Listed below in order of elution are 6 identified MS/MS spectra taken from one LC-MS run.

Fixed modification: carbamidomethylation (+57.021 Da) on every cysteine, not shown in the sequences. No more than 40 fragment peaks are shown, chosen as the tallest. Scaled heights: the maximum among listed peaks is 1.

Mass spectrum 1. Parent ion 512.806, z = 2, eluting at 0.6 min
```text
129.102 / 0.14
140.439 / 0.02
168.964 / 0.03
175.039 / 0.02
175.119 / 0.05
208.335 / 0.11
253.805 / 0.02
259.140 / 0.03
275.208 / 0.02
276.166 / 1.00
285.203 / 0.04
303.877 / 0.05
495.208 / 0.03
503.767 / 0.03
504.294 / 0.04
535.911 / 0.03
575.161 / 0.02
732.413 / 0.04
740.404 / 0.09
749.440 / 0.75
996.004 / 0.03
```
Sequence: KRHIVDTR (confidence 0.90)
Residues the ladder does not order: K1-R2, H3-D6
Marked peaks:
y1	175.12
y2-NH3	259.14
y2	276.17
b2	285.20
prec-NH3++	504.29
b6-NH3	732.41
y6	740.40
b6	749.44

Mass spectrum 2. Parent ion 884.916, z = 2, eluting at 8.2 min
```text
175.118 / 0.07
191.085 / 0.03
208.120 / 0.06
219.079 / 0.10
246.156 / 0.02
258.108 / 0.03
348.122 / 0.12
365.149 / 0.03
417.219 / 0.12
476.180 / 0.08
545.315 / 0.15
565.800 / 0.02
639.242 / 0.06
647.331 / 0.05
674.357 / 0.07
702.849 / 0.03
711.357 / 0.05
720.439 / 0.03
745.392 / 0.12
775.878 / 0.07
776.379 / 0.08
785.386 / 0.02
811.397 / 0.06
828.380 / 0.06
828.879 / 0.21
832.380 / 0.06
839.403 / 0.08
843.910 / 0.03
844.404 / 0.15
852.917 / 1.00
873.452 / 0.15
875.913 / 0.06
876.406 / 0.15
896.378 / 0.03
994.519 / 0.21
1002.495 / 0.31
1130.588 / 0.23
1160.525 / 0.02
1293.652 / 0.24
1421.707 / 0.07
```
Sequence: M(ox)AEQYKEQAEKGNAR (confidence 0.99)
Residues the ladder does not order: G12-N13
Marked peaks:
y1	175.12
a2	191.09
b2	219.08
y2	246.16
internal-EQ	258.11
b3	348.12
y4	417.22
b4	476.18
y5	545.32
y10++	565.80
b5	639.24
y11++	647.33
y6	674.36
y12-NH3++	702.85
y12++	711.36
y7	745.39
y13++	775.88
y13++ isotope	776.38
y14++	811.40
b7-CH4SO	832.38
prec-CH4SO++	852.92
y8	873.45
prec-H2O++	875.91
prec-NH3++	876.41
b7	896.38
y9	1002.50
y10	1130.59
b10-CH4SO	1160.53
y11	1293.65
y12	1421.71

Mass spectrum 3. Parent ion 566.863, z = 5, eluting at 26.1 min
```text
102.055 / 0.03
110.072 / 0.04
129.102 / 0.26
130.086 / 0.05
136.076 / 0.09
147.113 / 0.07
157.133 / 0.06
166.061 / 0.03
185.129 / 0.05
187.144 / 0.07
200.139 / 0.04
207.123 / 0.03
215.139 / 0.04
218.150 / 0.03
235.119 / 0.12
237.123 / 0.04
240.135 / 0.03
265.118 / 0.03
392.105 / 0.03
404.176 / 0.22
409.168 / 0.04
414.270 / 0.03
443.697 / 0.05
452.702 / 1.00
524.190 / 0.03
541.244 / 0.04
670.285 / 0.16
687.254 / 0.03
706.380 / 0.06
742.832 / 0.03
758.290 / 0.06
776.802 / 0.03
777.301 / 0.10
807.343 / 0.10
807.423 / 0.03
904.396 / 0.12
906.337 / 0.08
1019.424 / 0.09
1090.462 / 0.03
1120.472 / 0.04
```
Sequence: LAKTYETTLEKCCAAADPHECYAK (confidence 0.99)
Residues the ladder does not order: L1-A2, K3-T4, Y5-E6, T8-K11, C12-A15, C21-Y22
Marked peaks:
immonium E	102.06
immonium H	110.07
y1-H2O	129.10
y1-NH3	130.09
immonium Y	136.08
y1	147.11
a2	157.13
b2	185.13
internal-TL-CO	187.14
y2-H2O	200.14
internal-PH-CO	207.12
internal-TL	215.14
y2	218.15
internal-PH	235.12
internal-TY-CO	237.12
internal-TY	265.12
internal-CCA	392.11
y6++	404.18
b4	414.27
y7-H2O++	443.70
y7++	452.70
internal-PHEC	524.19
y4	541.24
y5	670.29
internal-PHECY	687.25
b6	706.38
internal-PHECYA	758.29
y13++	776.80
y6	807.34
b7	807.42
y7	904.40
y8	1019.42
y9	1090.46

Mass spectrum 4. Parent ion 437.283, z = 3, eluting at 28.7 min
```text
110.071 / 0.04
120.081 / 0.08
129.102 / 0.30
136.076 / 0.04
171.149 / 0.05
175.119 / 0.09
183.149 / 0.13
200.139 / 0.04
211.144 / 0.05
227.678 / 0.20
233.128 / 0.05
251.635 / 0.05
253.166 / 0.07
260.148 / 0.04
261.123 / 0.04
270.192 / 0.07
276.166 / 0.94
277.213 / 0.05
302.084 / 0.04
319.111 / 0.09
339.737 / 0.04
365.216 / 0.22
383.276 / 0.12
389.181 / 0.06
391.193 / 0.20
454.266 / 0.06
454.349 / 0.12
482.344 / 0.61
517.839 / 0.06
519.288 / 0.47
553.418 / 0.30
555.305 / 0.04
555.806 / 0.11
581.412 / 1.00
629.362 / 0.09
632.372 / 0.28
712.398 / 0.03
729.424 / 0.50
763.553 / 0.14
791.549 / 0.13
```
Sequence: LRIVVPLKDTR (confidence 0.99)
Residues the ladder does not order: L1-R2
Marked peaks:
y1	175.12
internal-PL-CO	183.15
internal-PL	211.14
y4-NH3++	251.64
b2-NH3	253.17
y4++	260.15
b2	270.19
y2	276.17
b6++	339.74
y6++	365.22
b3	383.28
y3	391.19
internal-PLKD	454.27
a4	454.35
b4	482.34
b9++	517.84
y4	519.29
a5	553.42
b5	581.41
y5	632.37
y6-NH3	712.40
y6	729.42
a7	763.55
b7	791.55

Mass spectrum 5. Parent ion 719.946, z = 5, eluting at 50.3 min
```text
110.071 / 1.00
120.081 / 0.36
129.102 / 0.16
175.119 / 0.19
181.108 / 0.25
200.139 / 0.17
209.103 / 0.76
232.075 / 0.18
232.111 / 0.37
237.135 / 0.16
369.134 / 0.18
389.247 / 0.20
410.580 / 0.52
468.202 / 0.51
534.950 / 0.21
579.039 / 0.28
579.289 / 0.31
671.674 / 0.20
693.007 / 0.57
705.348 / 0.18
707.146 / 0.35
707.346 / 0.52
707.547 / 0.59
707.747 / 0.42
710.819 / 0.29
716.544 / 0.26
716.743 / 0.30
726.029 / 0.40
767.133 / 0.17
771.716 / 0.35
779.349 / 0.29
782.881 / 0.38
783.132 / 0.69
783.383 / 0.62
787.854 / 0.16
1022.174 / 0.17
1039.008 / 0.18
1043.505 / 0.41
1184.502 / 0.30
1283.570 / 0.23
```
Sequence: HACVPVDFEEVHVSSNADEEDIRNAIM(ox)AIRR (confidence 0.90)
Residues the ladder does not order: H1-A2, P5-D7, F8-E10, S14-D18, E19-D21, I22-R30
Marked peaks:
immonium H	110.07
immonium F	120.08
y1	175.12
a2	181.11
b2	209.10
internal-AC	232.08
internal-VH	237.14
b3	369.13
y10+++	410.58
b4	468.20
y13+++	534.95
y18+++	693.01
prec-CH4SO^5	707.15
prec-CH4SO^5 isotope	707.35
prec-CH4SO^5 2nd isotope	707.55
prec-CH4SO^5 3rd isotope	707.75
b12++	710.82
prec-NH3^5	716.54
prec-NH3^5 isotope	716.74
y19+++	726.03
y20+++	771.72
b7	779.35
y18++	1039.01
y27+++	1043.51
b10	1184.50
b11	1283.57

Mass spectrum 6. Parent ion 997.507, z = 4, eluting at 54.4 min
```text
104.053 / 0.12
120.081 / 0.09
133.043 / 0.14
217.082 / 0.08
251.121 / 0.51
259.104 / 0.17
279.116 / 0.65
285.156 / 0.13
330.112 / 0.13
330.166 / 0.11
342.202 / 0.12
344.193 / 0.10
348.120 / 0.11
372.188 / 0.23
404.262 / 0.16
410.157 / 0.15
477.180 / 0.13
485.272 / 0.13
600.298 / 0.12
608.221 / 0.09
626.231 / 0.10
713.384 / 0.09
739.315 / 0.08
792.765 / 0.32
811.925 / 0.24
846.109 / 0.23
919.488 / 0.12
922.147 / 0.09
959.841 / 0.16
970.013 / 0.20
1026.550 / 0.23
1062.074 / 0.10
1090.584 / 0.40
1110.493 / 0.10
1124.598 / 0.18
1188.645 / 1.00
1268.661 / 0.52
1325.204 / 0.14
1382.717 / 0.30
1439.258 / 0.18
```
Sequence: MFMSELSGNIIDICPVGALTSKPYAFTARPWETRK (confidence 0.90)
Residues the ladder does not order: M1-F2, S4-E5, S7-I10, P15-V16, S21-K22, P23-E32, T33-K35
Marked peaks:
immonium M	104.05
immonium F	120.08
immonium C(cam)	133.04
internal-SE	217.08
a2	251.12
internal-SGN	259.10
b2	279.12
internal-GNI	285.16
internal-MSE-H2O	330.11
internal-SEL	330.17
internal-IID	342.20
internal-MSE	348.12
internal-LSGN	372.19
y3	404.26
b3	410.16
b5-H2O	608.22
b5	626.23
b6	739.32
y21+++	792.77
y13++	811.93
y22+++	846.11
y15++	919.49
y24+++	922.15
y25+++	959.84
y16++	970.01
y17++	1026.55
y18++	1062.07
y19++	1090.58
b10	1110.49
y21++	1188.65
y22++	1268.66
y23++	1325.20
y24++	1382.72
y25++	1439.26

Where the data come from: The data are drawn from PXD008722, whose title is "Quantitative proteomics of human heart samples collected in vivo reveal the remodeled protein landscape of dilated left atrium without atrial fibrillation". Taxonomy: Homo sapiens. Tissue homogenized, TCA precipitated, reduced/alkylated, Lys-C/trypsin in-solution digest, C18 SepPak desalting, high-pH reversed-phase prefractionation into 12 fractions; nano-LC C18 1 h gradient, Q Exactive HF, positive ESI, data-dependent Top12 HCD. The sample: material: right atrium biopsy; clinical group: mitral valve regurgitation; fraction: 6. Proteolysis: trypsin. The fragmentation method was HCD.